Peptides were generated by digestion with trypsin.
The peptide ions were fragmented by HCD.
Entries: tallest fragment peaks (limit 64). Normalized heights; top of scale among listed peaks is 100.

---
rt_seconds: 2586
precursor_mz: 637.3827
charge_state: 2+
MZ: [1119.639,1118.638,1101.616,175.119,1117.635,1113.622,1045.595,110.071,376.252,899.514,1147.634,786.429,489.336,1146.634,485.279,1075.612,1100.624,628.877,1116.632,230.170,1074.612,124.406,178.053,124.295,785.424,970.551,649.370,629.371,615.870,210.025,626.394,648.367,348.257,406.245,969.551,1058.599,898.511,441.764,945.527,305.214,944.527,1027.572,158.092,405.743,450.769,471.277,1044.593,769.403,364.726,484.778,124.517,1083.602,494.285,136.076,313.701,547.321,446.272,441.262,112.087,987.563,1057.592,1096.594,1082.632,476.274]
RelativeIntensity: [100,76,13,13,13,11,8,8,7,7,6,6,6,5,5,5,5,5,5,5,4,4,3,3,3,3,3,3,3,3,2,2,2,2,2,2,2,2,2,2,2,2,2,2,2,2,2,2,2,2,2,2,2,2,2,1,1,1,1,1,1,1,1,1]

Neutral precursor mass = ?
Taking the proton mass 1.00728 off the m/z and then multiplying by 2 gives 1272.751 Da.

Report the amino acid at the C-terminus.
That is arginine (R).

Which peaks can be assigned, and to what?
- y1, 175.119
- y4, 446.272
- y5, 547.321
- y6, 648.367
- y7, 785.424
- y8, 898.511
- b1, 376.252
- b2, 489.336
- b3, 626.394
- y1-NH3, 158.092
- b5-H2O 2+, 405.743
- b6-H2O 2+, 441.262
- b7-H2O 2+, 484.778
- a1, 348.257
- imm(H), 110.071
- imm(R-NH3), 112.087
- intact tag, 305.214

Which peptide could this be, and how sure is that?
[TMTpro]-ALHTTASLR
Estimated confidence: very strong
Competing matches: none

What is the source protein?
OX-2 membrane glycoprotein (Cd200, O54901, Mus musculus), residues 42 to 50.

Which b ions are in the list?
b1, b2 and b3.